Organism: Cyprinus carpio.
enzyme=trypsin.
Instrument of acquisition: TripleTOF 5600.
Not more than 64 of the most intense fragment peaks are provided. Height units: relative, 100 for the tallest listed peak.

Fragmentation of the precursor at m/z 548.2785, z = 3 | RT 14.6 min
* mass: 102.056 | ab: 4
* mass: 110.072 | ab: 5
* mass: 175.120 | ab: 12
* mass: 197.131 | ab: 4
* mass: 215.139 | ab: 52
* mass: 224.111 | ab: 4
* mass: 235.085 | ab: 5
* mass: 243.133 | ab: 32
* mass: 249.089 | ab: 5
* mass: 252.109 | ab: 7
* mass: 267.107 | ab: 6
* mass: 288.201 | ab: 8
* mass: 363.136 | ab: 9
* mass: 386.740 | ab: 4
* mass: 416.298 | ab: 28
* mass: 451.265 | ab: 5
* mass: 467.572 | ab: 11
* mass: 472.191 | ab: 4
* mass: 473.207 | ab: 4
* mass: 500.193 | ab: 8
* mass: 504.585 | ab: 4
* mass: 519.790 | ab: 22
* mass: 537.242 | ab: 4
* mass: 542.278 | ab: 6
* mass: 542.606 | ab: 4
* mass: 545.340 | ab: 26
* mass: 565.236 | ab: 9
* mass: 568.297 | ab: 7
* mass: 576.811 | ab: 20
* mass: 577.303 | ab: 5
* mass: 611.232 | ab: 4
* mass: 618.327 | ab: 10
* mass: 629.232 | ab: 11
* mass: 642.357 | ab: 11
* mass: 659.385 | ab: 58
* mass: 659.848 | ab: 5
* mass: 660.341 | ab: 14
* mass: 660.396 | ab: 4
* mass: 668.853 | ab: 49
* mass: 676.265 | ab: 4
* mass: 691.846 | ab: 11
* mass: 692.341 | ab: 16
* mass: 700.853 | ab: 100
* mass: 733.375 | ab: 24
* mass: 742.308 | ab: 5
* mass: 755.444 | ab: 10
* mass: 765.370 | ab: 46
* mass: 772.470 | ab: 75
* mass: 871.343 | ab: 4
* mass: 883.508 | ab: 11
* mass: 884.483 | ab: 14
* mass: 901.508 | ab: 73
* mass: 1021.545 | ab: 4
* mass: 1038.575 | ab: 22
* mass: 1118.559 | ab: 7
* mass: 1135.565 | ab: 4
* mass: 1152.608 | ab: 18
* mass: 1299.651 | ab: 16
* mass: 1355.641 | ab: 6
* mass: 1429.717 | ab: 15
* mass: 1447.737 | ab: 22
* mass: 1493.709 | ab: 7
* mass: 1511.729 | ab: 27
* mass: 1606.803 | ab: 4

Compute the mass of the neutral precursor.
Result 1641.814 Da; calc: (m/z − 1.00728) × 3.

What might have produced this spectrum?
LETM(ox)NHELNEKLR
Conf.: 99%
Close rivals: none found

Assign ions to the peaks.
700.853 y11^2
772.470 y6
901.508 y7
659.385 y5
215.139 a2
668.853 y11-CH4SO^2
765.370 y12^2
243.133 b2
416.298 y3
1511.729 y12-H2O
545.340 y4
733.375 y12-CH4SO^2
519.790 y8^2
1038.575 y8
576.811 y9^2
1152.608 y9
1299.651 y10
692.341 y11-NH3^2
884.483 y7-NH3
175.120 y1
883.508 y7-H2O
467.572 y11^3
642.357 y5-NH3
691.846 y11-H2O^2
755.444 y6-NH3
363.136 int. TM(ox)N
500.193 int. TM(ox)NH
288.201 y2
252.109 int. NH
568.297 y9-NH3^2
542.278 parent-H2O^3
267.107 int. HE
1355.641 b11
110.072 Imm-H
249.089 int. TM(ox)
451.265 y7^2
742.308 b6
102.056 Imm-E
1021.545 y8-NH3
1135.565 y9-NH3
386.740 y6^2
542.606 parent-NH3^3
473.207 b4-H2O